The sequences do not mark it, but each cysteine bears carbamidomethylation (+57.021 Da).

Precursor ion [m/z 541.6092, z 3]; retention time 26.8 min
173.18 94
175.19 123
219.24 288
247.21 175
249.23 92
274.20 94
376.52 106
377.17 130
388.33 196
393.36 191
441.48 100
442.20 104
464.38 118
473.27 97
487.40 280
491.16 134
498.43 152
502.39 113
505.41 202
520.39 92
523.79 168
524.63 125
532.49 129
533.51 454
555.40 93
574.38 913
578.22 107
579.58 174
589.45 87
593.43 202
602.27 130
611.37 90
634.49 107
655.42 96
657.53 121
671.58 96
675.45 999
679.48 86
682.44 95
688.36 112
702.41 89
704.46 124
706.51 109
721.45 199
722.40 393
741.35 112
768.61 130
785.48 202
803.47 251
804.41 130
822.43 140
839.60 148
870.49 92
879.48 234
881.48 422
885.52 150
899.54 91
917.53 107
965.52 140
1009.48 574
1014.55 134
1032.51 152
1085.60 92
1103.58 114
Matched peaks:
  175.19 y1 +R
  274.20 y2 +V
  388.33 y3 +N
  487.40 y4 +V
  574.38 y5 +S
  675.45 y6 +T
  803.47 y7 +Q
  917.53 y8 +N
  1103.58 y10 +AD
  247.21 b2 +VF
  520.39 b5 +TTA
  219.24 a2
  1032.51 y9 or b10-17
  804.41 y7 isotope
Best hit: VFTTAADNQTSVNVR (0.99)
Formula: C68H111N21O25
Calculated monoisotopic mass: 1621.8060 Da
Mass error: -0.1 ppm
Intensity explained: 34%
Cleavages seen: 10 of 14
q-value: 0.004
Stretches of unproven order: V1-F2, T3-A5, A6-D7

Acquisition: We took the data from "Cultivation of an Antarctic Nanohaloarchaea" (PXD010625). Conditions of this sample: run type: fraction series; organism: Candidatus Nanohaloarchaeum antarcticus with Halorubrum lacusprofundi (enrichment co-culture); material: cells (whole cell protein extract); extract: SDS-PAGE gel slice, in-gel trypsin digest; fraction: gel slice 95-175 kDa. Proteolysis was carried out with trypsin. Acquired on Orbitrap Fusion Lumos. Fragment m/z values are accurate only to about 0.5.